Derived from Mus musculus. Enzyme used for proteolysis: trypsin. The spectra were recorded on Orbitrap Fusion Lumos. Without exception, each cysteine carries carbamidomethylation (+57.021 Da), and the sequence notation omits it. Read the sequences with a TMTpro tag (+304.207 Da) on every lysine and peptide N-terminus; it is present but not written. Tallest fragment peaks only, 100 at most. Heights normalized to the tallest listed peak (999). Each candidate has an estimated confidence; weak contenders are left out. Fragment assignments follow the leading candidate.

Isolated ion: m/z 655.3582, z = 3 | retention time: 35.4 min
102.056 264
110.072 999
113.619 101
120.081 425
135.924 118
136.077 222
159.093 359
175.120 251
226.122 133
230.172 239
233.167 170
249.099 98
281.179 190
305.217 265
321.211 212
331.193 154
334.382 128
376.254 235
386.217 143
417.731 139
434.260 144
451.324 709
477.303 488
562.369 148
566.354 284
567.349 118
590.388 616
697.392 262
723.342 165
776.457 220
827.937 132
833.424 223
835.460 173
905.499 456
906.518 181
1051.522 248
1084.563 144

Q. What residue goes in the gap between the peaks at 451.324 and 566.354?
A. The interval measures 115.030 and matches aspartate (D), residue mass 115.027.

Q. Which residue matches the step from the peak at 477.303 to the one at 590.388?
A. With a residue mass of 113.084, leucine or isoleucine (L/I) matches the gap of 113.085.

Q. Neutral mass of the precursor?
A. Neutral mass: 1963.053 Da; formula: (m/z − 1.00728) × 3.

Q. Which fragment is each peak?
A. 110.072 = imm(H) | 451.324 = y1 | 590.388 = b3 | 477.303 = b2 | 159.093 = imm(W) | 566.354 = y2 | 305.217 = whole tag | 102.056 = imm(E) | 697.392 = y3 | 376.254 = b1 | 417.731 = y4 2+ | 226.122 = int(PQ)

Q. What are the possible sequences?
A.
- ATIWEPQHMDK (confidence 0.99)

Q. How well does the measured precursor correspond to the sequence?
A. The m/z should be 655.3567 in theory, so the error is +2.3 ppm.

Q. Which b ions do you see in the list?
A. b1, b2 and b3.